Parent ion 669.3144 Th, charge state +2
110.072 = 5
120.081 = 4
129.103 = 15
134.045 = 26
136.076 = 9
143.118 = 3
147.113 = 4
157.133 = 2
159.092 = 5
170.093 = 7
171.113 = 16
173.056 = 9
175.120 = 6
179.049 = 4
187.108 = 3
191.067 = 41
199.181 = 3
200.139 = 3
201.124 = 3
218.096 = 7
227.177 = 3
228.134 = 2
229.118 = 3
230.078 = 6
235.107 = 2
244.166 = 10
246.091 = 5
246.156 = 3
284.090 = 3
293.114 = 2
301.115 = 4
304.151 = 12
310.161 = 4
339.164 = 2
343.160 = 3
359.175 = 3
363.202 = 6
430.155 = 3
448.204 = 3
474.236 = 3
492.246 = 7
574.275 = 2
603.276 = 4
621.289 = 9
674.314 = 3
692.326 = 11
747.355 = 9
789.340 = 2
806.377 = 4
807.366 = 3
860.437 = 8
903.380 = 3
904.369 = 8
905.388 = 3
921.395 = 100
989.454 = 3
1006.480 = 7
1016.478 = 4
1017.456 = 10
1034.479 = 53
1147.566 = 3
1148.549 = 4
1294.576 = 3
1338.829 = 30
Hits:
#1 KAYEEANDLLGD: confident, 99%
Mods: none | Chemical formula: C57H88N14O23 | Calculated monoisotopic mass: 1336.6147 Da | Intensity explained: 70% | Cleavages seen: 9 of 11 | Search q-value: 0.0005 | Specificity: one end was not made by the enzyme
Peak identities:
  134.045 y1
  136.076 Imm-Y
  143.118 internal LG-28
  171.113 internal LG
  173.056 y2-18
  191.067 y2
  199.181 internal LL-28
  200.139 b2
  201.124 internal DL-28
  227.177 internal LL
  229.118 internal DL
  230.078 internal ND
  235.107 internal AY
  293.114 internal YE
  301.115 internal AND
  304.151 y3
  343.160 internal NDL
  363.202 b3
  430.155 internal EAND
  474.236 b4-18
  492.246 b4
  603.276 b5-18
  621.289 b5
  674.314 b6-18
  692.326 b6
  789.340 b7-17
  903.380 b8-18
  904.369 b8-17
  921.395 b8
  1006.480 a9
  1016.478 b9-18
  1017.456 b9-17
  1034.479 b9
  1147.566 b10

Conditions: Organism: Sordaria macrospora. Recorded for this sample: material: mycelium; medium: Sordaria Westergaard's medium with 50 nM biotin and 40 mg/L arginine; time: 4 days growth; treatment: biotin boost 10 µM, 30 min; extract: biotin affinity purification (Strep-Tactin). Protease used: trypsin. Recorded on Q Exactive HF. Fragment peaks have been charge-reduced to 1+ wherever their charge could be determined.